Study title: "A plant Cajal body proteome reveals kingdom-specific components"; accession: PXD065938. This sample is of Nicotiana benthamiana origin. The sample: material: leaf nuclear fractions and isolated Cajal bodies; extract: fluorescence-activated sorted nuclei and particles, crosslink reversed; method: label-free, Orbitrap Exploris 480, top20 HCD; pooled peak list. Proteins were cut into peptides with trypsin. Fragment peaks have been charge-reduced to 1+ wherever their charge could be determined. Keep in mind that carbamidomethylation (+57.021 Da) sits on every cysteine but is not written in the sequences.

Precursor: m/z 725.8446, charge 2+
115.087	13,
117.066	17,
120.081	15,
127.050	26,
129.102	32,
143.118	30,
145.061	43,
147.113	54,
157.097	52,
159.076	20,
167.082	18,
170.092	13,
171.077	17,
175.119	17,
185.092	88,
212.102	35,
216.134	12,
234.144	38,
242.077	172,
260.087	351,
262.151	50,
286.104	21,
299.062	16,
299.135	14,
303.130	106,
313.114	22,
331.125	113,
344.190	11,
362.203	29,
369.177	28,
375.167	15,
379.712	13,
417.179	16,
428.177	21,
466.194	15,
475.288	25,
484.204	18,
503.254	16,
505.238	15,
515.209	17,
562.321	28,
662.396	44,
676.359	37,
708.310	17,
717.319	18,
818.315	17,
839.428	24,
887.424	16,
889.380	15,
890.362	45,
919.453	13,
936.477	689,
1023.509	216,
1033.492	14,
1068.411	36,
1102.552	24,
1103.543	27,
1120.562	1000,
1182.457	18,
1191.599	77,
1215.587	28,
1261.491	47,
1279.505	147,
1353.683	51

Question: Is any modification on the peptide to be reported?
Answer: No, none.

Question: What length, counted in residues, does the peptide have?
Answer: Its length is 14 residues.

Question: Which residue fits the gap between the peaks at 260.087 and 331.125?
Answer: Measured gap 71.038 versus residue mass 71.037: a match to alanine (A).

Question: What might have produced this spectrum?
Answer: GSDAPSPYNSLQSK
Match confidence: secure, 99%
Other possibilities: none

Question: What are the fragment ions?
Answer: 117.066 is a2 | 127.050 is b2-H2O | 129.102 is y1-H2O | 145.061 is b2 | 147.113 is y1 | 157.097 is internal PS-CO | 167.082 is internal PS-H2O | 185.092 is internal PS | 216.134 is y2-H2O | 234.144 is y2 | 242.077 is b3-H2O | 260.087 is b3 | 303.130 is a4 | 313.114 is b4-H2O | 331.125 is b4 | 344.190 is y3-H2O | 362.203 is y3 | 375.167 is internal PYN | 428.177 is b5 | 475.288 is y4 | 503.254 is y9-H2O++ | 515.209 is b6 | 562.321 is y5 | 676.359 is y6 | 839.428 is y7 | 919.453 is y8-NH3 | 936.477 is y8 | 1023.509 is y9 | 1102.552 is y10-H2O | 1103.543 is y10-NH3 | 1120.562 is y10 | 1191.599 is y11

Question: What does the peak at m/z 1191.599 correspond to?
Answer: What appears at m/z 1191.599 is y11, namely the last 11 residues (APSPYNSLQSK), charge 1+.